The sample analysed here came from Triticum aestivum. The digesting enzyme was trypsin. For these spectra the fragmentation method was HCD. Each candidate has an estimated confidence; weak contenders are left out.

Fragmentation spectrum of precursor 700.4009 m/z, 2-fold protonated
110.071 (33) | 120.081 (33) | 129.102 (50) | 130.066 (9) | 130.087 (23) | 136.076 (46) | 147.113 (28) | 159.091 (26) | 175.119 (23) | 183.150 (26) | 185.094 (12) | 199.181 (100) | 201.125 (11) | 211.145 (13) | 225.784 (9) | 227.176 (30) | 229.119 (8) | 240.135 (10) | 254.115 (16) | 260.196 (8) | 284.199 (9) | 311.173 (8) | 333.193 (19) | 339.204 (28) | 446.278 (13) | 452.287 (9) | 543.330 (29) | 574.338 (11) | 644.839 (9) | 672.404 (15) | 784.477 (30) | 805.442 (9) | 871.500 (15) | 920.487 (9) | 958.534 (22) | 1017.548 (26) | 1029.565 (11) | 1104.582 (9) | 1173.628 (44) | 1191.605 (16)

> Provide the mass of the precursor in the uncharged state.
Take the m/z, subtract 1.00728, multiply what remains by 2, and you get 1398.787 Da.

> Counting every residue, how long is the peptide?
Length: 13 residues.

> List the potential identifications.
{"LLGSASSPIQIWK": "99%"}

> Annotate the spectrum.
199.181  a2
129.102  y1-18
1173.628  y11
227.176  b2
784.477  y6
147.113  y1
339.204  internal PIQ
159.091  immonium W
183.150  internal PI-28
130.087  y1-17
958.534  y8
333.193  y2
871.500  y7
446.278  y3
211.145  internal PI
185.094  internal SP
574.338  y4
1029.565  y9
452.287  internal PIQI
284.199  b3

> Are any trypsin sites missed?
None present.

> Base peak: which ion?
m/z 199.181, ion a2, the first 2 residues (LL), charge 1+, minus CO.